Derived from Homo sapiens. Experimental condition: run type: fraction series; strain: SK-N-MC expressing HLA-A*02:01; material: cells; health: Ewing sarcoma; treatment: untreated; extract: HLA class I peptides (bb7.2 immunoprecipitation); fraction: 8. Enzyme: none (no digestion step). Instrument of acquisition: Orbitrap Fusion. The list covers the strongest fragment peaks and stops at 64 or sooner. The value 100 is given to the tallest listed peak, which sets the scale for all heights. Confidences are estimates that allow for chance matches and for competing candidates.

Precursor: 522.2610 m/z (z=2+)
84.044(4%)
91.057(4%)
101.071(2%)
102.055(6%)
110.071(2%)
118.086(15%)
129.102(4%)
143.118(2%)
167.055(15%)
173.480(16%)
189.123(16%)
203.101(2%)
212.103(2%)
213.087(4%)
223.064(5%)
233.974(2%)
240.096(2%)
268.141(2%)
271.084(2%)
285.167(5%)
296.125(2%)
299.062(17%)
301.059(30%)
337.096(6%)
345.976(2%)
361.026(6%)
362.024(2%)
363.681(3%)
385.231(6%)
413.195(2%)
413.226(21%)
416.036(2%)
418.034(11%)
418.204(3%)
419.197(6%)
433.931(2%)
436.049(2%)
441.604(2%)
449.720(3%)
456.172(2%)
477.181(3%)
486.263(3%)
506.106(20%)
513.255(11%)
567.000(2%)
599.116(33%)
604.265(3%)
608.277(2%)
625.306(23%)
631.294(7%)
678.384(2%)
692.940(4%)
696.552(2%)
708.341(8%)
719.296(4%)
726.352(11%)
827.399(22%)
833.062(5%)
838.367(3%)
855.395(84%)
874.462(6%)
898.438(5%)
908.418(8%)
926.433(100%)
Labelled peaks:
- y1 +V, 118.086
- y2 +A, 189.123
- y6, 631.294
- b2 +RQ, 285.167
- b3 +Q, 413.226
- b5 +PD, 625.306
- b6 +T, 726.352
- b6^2+, 363.681
- b7 +E, 855.395
- b8 +A, 926.433
- b2-NH3, 268.141
- b5-NH3, 608.277
- b6-H2O, 708.341
- b7-NH3, 838.367
- b7-H2O^2+, 419.197
- b8-H2O, 908.418
- a3, 385.231
- a7, 827.399
- a8, 898.438
- precursor-H2O^2+, 513.255
- internal PD, 213.087
- immonium E-H2O, 84.044
- immonium Q, 101.071
- immonium E, 102.055
Proposed peptides:
  RQQPDTEAV, probability 99%
Modified residues: none
Calculated monoisotopic mass: 1042.5043 Da
Explained intensity: 61%
Backbone bonds with an ion: 6 of 8
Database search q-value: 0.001
Taxon: Homo sapiens
Residues the ladder does not order: R1-Q2, P4-D5